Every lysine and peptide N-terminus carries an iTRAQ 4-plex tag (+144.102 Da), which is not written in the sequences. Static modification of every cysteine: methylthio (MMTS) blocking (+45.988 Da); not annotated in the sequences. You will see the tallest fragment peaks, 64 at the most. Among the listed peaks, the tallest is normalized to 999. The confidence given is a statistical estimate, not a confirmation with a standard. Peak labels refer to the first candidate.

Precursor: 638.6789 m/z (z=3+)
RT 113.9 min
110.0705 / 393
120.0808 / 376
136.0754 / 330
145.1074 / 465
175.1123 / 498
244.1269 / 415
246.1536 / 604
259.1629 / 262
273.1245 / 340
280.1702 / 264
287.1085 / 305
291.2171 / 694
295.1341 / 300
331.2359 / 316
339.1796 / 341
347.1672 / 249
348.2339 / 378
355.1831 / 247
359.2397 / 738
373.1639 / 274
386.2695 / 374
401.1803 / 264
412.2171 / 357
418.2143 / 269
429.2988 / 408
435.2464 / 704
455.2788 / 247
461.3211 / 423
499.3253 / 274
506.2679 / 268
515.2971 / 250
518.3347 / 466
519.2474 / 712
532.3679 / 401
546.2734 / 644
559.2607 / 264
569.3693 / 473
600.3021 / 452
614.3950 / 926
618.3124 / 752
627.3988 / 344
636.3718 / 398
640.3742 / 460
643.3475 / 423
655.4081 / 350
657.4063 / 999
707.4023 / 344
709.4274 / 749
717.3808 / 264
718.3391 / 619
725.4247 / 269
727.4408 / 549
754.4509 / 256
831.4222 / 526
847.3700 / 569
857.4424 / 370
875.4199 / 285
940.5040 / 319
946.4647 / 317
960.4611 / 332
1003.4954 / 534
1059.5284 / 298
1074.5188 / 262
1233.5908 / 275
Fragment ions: y3 +GDR = 347.1672 | y5 +TA = 519.2474 | y6 +V = 618.3124 | y7 +V = 717.3808 | y8 +N = 831.4222 | y9 +D = 946.4647 | y10 +G = 1003.4954 | y11 +A = 1074.5188 | b1 +T = 246.1536 | b2 +I = 359.2397 | b4 +PL = 569.3693 | b6 +SA = 727.4408 | y2-NH3 = 273.1245 | y4-NH3 = 401.1803 | y6-H2O = 600.3021 | b6-H2O = 709.4274 | tag ion = 145.1074
Plausible peptides:
  TIPLSALAGDNVVTAGDR 0.99
PTMs: only the fixed ones; Theoretical neutral mass: 1913.0340 Da; Explained intensity: 31%

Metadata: Source organism: Acidithiobacillus ferrooxidans ATCC 53993. Conditions of this sample: strain: ATCC 53993; material: cells; itraq mix: control (114), adapted to 100 mM CdSO4 (115), 60 min shock in 75 mM CdSO4 (116). Cleavage enzyme: trypsin. Instrument: TripleTOF 5600.